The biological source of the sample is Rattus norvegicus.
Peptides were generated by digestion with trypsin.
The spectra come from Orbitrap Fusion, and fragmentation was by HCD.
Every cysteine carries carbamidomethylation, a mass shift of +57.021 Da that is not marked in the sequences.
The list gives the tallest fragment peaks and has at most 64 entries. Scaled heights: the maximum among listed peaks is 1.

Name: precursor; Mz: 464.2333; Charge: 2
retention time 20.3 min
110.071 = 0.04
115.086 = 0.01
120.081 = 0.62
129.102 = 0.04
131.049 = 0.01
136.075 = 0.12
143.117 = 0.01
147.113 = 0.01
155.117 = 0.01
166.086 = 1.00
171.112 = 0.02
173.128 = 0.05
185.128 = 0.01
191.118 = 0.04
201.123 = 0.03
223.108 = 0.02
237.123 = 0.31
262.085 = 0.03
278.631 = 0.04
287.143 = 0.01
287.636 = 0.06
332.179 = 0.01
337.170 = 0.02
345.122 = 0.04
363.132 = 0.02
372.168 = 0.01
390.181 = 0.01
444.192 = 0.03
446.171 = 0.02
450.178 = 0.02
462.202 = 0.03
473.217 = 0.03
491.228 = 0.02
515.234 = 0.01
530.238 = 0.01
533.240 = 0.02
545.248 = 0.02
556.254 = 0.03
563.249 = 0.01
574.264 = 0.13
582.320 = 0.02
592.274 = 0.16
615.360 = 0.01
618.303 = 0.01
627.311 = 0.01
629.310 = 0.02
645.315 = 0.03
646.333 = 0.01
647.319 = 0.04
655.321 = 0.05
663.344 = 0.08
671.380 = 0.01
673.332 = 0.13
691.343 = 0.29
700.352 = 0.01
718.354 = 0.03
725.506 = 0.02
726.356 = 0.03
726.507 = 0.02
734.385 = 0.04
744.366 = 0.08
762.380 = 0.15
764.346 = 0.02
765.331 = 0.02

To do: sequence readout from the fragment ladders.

Converting the precursor at m/z 464.2333 (2+) to neutral mass gives 926.452 Da.

Reading the b ions from the N-terminus, with a proton (1.007) as the start:
b? 390.181: +389.174 = a gap (residues unknown)
b? 491.228: +101.047 = T
b? 592.274: +101.046 = T
b? 691.343: +99.069 = V
b? 762.380: +71.037 = A
What is left from the last b ion to MH+ less water: 147.07 = F

Result: [gap 389.174]TTVAF, incomplete where a mass is shown.

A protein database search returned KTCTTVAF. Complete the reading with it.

Gap 389.174 -> KTC[Carbamidomethyl] (389.173)
Total: 926.453 Da calculated, 926.452 Da from the precursor.

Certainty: 0.98
Explained peaks:
120.081 imm F
143.117 VA-CO internal
166.086 y1
171.112 VA internal
173.128 TV-CO internal
201.123 TV internal
237.123 y2
262.085 TC internal
287.636 b5-H2O++
337.170 b6-H2O++
345.122 TCT-H2O internal
363.132 TCT internal
372.168 b3-H2O
390.181 b3
462.202 CTTV internal
473.217 b4-H2O
491.228 b4
574.264 b5-H2O
592.274 b5
663.344 a6
673.332 b6-H2O
691.343 b6
734.385 a7
744.366 b7-H2O
762.380 b7